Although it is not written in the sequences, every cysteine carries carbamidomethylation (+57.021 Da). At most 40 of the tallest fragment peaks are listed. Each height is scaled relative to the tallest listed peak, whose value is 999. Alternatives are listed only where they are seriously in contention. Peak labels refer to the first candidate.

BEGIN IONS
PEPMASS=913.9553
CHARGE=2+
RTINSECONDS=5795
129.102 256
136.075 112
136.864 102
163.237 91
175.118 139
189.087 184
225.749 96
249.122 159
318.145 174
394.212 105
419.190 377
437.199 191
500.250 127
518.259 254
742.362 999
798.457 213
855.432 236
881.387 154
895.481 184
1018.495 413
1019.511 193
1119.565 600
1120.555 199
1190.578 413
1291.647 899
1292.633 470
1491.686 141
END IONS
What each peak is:
  175.118 y1
  742.362 y6
  855.432 y7
  1018.495 y8
  1119.565 y9
  1190.578 y10
  1291.647 y11
  189.087 b2
  437.199 b4
  318.145 b3-H2O
  419.190 b4-H2O
  518.259 b5-H2O
  249.122 internal TF
  136.075 immonium Y
Match: STFTVTATYIPHFGER, probability 99%
Mass error: -2.1 ppm; Backbone bonds with an ion: 9 of 15; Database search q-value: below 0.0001; Species: Bacillus atrophaeus; Order not shown by the fragments: S1-T2, F3-T4, P11-E15

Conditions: Material from Bacillus atrophaeus ATCC 9372 was analysed. Experimental condition: strain: ATCC 9372; material: spores; extract: SDS-PAGE single band, trypsin digest. Digestion protease: trypsin. Spectrometer: Q Exactive HF.